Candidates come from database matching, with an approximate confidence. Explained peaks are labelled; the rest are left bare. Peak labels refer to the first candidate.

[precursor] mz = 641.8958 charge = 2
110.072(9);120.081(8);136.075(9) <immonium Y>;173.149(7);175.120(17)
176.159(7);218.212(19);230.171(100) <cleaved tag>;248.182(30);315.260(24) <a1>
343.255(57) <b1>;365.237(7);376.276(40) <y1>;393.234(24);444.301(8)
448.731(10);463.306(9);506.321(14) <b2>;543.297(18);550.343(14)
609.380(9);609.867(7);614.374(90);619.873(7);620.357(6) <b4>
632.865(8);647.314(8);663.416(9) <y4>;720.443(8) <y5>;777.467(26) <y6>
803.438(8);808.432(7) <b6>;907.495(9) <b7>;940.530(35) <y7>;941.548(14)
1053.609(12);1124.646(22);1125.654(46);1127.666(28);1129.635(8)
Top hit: (+229.16)-LYGGSTVK(+229.16)
Certainty: 99%
Alternatives: none found
Modified residues: a TMT 6/10/11-plex tag on the N-terminus and a TMT 6/10/11-plex tag on K8; Chemical formula: C53[13C]8H101N11[15N]2O16; Precursor error: +5.6 ppm; Share of listed intensity explained: 43%; Protein: Thioredoxin reductase 1, cytoplasmic (Txnrd1, O89049); Order not shown by the fragments: S5-T6

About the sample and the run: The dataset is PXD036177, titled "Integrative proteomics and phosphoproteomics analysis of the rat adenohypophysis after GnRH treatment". Species: Rattus norvegicus. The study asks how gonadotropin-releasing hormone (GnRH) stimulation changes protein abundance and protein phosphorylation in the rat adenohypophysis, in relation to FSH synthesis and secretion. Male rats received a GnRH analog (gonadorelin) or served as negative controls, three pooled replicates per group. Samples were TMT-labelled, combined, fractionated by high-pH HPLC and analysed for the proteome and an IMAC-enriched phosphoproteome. Protease for the digest: trypsin. The mass spectrometer used was Q Exactive HF, with HCD as the fragmentation method.